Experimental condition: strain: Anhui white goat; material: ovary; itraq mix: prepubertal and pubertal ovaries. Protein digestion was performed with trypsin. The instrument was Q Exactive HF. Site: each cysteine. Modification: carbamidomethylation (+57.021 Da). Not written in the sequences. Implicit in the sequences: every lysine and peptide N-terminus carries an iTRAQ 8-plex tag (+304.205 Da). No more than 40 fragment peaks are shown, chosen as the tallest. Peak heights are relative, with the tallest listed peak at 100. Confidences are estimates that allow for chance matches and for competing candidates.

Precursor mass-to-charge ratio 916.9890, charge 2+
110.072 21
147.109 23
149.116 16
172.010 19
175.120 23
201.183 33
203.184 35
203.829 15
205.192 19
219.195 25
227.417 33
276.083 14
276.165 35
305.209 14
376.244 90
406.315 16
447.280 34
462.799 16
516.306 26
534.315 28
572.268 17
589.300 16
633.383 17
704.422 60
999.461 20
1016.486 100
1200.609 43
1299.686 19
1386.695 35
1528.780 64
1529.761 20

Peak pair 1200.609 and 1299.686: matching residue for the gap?
They sit 99.077 apart, and that matches valine (V) (residue mass 99.068).

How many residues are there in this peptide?
The peptide is 15 residues long.

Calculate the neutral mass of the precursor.
Neutral mass = 2 × (m/z − 1.00728) = 1831.963 Da.

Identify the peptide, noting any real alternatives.
AASVALPGWSPSETR [99%]

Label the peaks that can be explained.
1016.486 [y9], 376.244 [b1], 704.422 [b5], 1200.609 [y11], 1386.695 [y13], 276.165 [y2], 447.280 [b2], 534.315 [b3], 516.306 [b3-H2O], 175.120 [y1], 999.461 [y9-NH3], 1299.686 [y12], 633.383 [b4], 572.268 [y5-NH3], 589.300 [y5], 305.209 [intact tag]